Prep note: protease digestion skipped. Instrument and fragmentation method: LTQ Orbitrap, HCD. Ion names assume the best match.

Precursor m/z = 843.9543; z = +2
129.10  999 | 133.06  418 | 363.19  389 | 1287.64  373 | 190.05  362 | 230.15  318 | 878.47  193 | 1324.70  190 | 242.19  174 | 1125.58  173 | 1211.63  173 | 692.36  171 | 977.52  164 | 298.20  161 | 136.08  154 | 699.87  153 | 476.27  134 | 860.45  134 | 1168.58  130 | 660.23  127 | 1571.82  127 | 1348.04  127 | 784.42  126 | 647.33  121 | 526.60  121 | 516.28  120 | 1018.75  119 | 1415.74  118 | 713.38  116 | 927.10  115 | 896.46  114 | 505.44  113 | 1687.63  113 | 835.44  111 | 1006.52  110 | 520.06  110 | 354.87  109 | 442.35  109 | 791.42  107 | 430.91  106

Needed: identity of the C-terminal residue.
Threonine [T].

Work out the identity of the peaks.
363.19 y3 +KDT; 476.27 y4 +L; 896.46 y8; 1287.64 y11 +YEV; 1415.74 y12 +K; 692.36 b6; 791.42 b7 +V; 878.47 b8 +S; 977.52 b9 +V; 1211.63 b11 +YA; 1324.70 b12 +L; 784.42 b14^2 +KD; 699.87 y12-NH3^2; 860.45 b8-H2O; 835.44 precursor-NH3^2; 136.08 imm(Y)

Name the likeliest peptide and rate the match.
#1 VATKYEVSVYALKDT (0.99)

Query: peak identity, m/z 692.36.
The signal at m/z 692.36 is annotated b6: the first 6 residues (VATKYE), charge 1+.